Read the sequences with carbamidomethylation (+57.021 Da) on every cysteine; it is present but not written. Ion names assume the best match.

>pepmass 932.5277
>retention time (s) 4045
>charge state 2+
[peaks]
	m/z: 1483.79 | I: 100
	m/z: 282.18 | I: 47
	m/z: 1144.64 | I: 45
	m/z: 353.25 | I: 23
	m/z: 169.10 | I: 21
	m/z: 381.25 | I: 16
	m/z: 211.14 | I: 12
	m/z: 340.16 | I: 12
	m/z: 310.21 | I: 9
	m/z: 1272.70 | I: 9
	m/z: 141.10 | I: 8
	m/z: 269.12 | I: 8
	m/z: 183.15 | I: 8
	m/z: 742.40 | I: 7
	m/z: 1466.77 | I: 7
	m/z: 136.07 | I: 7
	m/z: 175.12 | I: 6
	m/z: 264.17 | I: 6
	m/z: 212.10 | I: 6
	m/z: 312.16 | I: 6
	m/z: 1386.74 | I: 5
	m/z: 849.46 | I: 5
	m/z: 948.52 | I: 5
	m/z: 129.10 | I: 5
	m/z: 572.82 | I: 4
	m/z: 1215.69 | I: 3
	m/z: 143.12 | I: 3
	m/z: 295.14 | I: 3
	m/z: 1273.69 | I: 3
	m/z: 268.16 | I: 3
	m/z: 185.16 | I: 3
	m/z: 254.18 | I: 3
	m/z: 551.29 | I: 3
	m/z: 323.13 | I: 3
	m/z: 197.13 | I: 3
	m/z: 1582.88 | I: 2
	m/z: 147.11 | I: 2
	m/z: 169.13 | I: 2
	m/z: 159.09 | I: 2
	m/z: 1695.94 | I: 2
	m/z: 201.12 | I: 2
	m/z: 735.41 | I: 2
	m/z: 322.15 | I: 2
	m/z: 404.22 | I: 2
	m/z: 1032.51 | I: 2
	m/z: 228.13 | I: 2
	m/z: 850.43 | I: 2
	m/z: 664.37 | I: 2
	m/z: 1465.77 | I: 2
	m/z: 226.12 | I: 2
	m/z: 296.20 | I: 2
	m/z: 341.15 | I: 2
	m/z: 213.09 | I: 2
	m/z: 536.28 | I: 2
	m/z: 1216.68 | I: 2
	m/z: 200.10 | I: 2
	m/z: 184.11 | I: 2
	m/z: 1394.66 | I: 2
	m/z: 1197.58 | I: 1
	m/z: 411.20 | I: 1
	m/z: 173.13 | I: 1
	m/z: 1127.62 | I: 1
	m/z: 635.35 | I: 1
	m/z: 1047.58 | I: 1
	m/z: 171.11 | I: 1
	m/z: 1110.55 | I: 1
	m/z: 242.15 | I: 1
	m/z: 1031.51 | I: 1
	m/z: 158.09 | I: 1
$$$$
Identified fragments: 1483.79 = y14; 282.18 = b3; 1144.64 = y10; 353.25 = a4; 169.10 = b2; 381.25 = b4; 211.14 = int PL; 340.16 = int PNGA; 310.21 = int PLV; 1272.70 = y12; 141.10 = a2; 269.12 = int PNG; 183.15 = int PL-CO; 742.40 = y14^2+; 1466.77 = y14-NH3; 175.12 = y1; 264.17 = b3-H2O; 212.10 = int PN; 1386.74 = y13; 849.46 = y7; 948.52 = y8; 572.82 = y10^2+; 1215.69 = y11; 268.16 = int APV; 254.18 = a3; 551.29 = y4; 197.13 = int VP; 169.13 = int VP-CO; 1695.94 = y16; 735.41 = y6; 404.22 = y3; 664.37 = y5; 1465.77 = y14-H2O; 226.12 = int GAP; 296.20 = int PVV; 536.28 = int PNGAPV; 184.11 = int PN-CO; 1127.62 = y10-NH3; 1047.58 = y9; 158.09 = y1-NH3
Candidates:
1. APLVPNGAPVVNALFTQR, high, 99%
PTMs: none | Elemental formula: C85H138N24O23 | Monoisotopic mass: 1863.0367 Da | Precursor mass error: +2.2 ppm | Explained intensity: 86% | Bond coverage: 15 of 17 | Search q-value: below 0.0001 | Protein: inositol-3-phosphate synthase (PHATRDRAFT_45120, B7FWI9) | Organism: Phaeodactylum tricornutum | Neutral mass: 1863.041 Da

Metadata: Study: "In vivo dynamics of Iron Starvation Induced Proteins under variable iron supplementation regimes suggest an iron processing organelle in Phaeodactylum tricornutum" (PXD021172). Taxon: Phaeodactylum tricornutum. Protease: trypsin. Spectra from Q Exactive Plus.